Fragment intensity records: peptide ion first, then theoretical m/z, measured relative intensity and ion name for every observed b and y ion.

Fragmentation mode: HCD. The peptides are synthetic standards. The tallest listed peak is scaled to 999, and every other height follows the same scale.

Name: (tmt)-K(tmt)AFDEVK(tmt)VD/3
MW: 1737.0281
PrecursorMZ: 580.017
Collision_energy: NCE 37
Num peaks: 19
134.045 30 y1
233.113 20 y2
294.218 160 b1^2
329.736 160 b2^2
403.270 120 b3^2
460.784 999 b4^2
525.305 519 b5^2
574.839 170 b6^2
587.428 80 b1
590.371 270 y3
658.465 30 b2
689.440 170 y4
818.482 210 y5
920.561 110 b4
933.509 100 y6
1049.603 100 b5
1080.578 40 y7
1148.672 50 b6
1151.615 70 y8

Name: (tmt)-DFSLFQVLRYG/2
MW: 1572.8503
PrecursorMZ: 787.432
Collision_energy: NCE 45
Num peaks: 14
239.103 130 y2
345.197 959 b1
395.204 140 y3
492.266 310 b2
508.288 100 y4
579.298 959 b3
607.356 70 y5
692.382 999 b4
735.415 50 y6
839.450 360 b5
882.483 60 y7
967.509 240 b6
1082.599 40 y9
1229.668 140 y10

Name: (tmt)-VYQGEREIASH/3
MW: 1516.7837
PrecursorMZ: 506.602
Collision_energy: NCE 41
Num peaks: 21
156.077 999 y1
243.109 160 y2
314.146 50 y3
329.239 250 b1
427.230 10 y4
481.766 220 b6^2
492.302 210 b2
546.288 350 b7^2
556.273 10 y5
602.830 230 b8^2
620.361 120 b3
638.348 110 b9^2
677.382 100 b4
681.864 60 b10^2
712.374 10 y6
806.425 120 b5
898.438 40 y8
1026.496 20 y9
1091.568 40 b7
1189.560 40 y10
1204.652 10 b8

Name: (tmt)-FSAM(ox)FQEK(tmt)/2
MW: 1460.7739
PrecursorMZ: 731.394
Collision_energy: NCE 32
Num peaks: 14
376.276 969 y1
377.239 999 b1
464.271 689 b2
505.318 470 y2
535.308 579 b3
633.377 420 y3
682.343 250 b4
780.445 619 y4
829.412 140 b5
927.481 150 y5
957.470 120 b6
998.518 150 y6
1085.550 350 y7
1086.513 290 b7

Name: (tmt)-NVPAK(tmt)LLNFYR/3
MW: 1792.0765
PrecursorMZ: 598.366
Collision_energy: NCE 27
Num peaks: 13
175.119 839 y1
338.182 50 y2
344.213 370 b1
443.282 420 b2
484.818 470 b5^2
485.251 40 y3
541.360 460 b6^2
654.924 569 b8^2
675.908 999 y9^2
725.443 250 y10^2
728.458 470 b9^2
809.990 539 b10^2
825.462 60 y6

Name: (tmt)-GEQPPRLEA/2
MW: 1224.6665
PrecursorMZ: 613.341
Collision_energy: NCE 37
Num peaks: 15
219.098 30 y2
287.192 90 b1
332.182 30 y3
416.234 460 b2
447.753 420 b6^2
488.283 20 y4
504.295 60 b7^2
544.293 999 b3
568.817 360 b8^2
585.336 60 y5
641.346 60 b4
682.388 300 y6
738.398 20 b5
810.447 170 y7
939.489 20 y8